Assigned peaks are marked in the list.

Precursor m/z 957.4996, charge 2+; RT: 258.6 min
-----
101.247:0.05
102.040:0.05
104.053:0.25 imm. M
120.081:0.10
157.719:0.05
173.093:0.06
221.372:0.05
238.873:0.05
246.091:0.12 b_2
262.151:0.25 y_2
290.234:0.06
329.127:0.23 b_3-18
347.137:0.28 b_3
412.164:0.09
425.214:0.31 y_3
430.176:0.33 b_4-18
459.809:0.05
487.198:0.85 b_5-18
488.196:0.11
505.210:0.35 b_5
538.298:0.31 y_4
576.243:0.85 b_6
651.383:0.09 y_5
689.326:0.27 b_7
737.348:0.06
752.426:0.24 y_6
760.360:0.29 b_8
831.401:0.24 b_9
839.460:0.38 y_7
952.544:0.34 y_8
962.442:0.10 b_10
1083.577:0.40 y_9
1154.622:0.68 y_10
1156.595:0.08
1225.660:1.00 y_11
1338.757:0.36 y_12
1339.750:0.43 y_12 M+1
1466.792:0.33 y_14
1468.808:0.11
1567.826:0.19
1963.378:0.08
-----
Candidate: [Carbamyl]-AMTTGAIAAMLSTILYSR
Estimated probability: 99%
Chemical formula: C82H140N22O26S2 | Explained intensity: 88% | Measured neutral mass: 1912.985 Da

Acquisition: The analysed material came from Homo sapiens. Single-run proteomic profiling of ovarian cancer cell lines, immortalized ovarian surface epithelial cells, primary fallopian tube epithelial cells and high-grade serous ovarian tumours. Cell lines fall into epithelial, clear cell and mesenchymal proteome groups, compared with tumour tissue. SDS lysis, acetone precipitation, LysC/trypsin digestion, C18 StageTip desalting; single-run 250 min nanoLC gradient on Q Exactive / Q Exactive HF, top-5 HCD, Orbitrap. The sample: material: cell line; strain: TOV112D. enzyme=trypsin. The data were collected using HCD fragmentation.